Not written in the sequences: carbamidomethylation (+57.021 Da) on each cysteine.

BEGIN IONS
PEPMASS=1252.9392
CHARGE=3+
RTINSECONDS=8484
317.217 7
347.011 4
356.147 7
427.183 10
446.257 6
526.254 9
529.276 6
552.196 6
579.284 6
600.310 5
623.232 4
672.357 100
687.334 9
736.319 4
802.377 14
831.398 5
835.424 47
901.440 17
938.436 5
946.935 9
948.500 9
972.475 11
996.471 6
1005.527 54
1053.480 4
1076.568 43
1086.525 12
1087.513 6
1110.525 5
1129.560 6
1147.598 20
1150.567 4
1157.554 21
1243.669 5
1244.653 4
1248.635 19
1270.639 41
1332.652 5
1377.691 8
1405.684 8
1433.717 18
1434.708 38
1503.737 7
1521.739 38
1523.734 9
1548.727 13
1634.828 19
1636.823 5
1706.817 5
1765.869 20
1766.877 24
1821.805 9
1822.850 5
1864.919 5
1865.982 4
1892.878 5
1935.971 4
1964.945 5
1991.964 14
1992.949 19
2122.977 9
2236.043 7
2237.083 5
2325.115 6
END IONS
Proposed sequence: ATRAEASDVANAIYDGTDAVMLSGETAAGLYPEEAVK (99%)
Elemental formula: C160H254N42O60S; Theoretical neutral mass: 3755.7836 Da; Error: +3.2 ppm; Explained intensity: 86%; Backbone bonds with an ion: 28 of 36; Source protein: Pyruvate kinase (pyk, Q99TG5); Measured neutral mass: 3755.796 Da; Residues whose order the peaks leave open: A1-E5, G16-T17, P32-E33, A35-K37
Fragment matches: y3 = 317.217; int(PEE) = 356.147; int(PEEA) = 427.183; y4 = 446.257; int(PEEAV) = 526.254; b5 = 529.276; b12^2+ = 579.284; b6 = 600.310; y6 = 672.357; b7 = 687.334; b8 = 802.377; y7 = 835.424; b9 = 901.440; b19-NH3^2+ = 938.436; b19^2+ = 946.935; y8 = 948.500; b10 = 972.475; b20^2+ = 996.471; y9 = 1005.527; b21-NH3^2+ = 1053.480; y10 = 1076.568; b11 = 1086.525; a12 = 1129.560; y11 = 1147.598; b12 = 1157.554; y12 = 1248.635; b13 = 1270.639; y13 = 1377.691; b14 = 1433.717; y14 = 1434.708; y15-H2O = 1503.737; y15 = 1521.739; b15 = 1548.727; y16 = 1634.828; b17 = 1706.817; y17 = 1765.869; y17 M+1 = 1766.877; b18 = 1821.805; y18 = 1864.919; b19 = 1892.878; y19 = 1935.971; b20 = 1991.964; b21 = 2122.977; b22 = 2236.043

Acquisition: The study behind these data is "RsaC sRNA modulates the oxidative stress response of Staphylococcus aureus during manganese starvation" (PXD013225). Taxonomy: Staphylococcus aureus. Cytoplasmic protein extracts from cells grown 6 h, trypsin digestion, label-free spectral count nanoLC-MS/MS (TripleTOF 5600 or Q Exactive), in triplicate. enzyme=trypsin.